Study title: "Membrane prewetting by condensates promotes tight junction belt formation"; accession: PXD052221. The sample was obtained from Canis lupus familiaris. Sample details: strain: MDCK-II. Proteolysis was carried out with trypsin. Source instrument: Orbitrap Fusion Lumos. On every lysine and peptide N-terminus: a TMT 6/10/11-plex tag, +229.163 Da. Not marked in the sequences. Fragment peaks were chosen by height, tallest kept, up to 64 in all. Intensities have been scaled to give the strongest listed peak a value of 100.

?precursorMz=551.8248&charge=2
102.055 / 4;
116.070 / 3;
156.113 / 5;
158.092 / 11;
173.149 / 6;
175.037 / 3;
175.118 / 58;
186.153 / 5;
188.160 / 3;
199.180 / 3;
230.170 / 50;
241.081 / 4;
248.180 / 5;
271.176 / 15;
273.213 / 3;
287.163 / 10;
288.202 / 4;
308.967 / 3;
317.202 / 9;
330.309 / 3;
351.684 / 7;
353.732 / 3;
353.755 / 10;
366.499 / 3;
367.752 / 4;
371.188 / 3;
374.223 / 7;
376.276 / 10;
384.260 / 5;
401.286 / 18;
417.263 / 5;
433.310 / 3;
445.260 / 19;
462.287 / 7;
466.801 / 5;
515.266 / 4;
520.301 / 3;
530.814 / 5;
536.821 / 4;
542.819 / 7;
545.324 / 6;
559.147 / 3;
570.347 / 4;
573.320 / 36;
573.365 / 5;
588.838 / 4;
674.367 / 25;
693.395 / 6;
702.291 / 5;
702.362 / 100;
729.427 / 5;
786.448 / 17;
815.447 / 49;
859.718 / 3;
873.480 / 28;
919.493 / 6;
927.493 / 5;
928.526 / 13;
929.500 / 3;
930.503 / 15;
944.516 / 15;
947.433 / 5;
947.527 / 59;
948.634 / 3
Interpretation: SGAQELLR
Est. probability: 99%
Modifications: only the fixed ones
Precursor error: +0.5 ppm
Explained intensity: 61%
Protein match: Gelsolin (GSN, A0A8I3P0N3)
Residues: 705-712
Organism: Canis lupus
Precursor neutral mass: 1101.635 Da
Order not shown by the fragments: none
Labelled peaks:
y1 175.118
y2 288.202
y3 401.286
y6 729.427
y7 786.448
b1 317.202
b2 374.223
b3 445.260
b4 573.320
b5 702.362
b6 815.447
b7 928.526
y1-NH3 158.092
y2-NH3 271.176
y3-NH3 384.260
a3 417.263
a4 545.324
a5 674.367
precursor-H2O^2 542.819
imm E 102.055
whole tag 230.170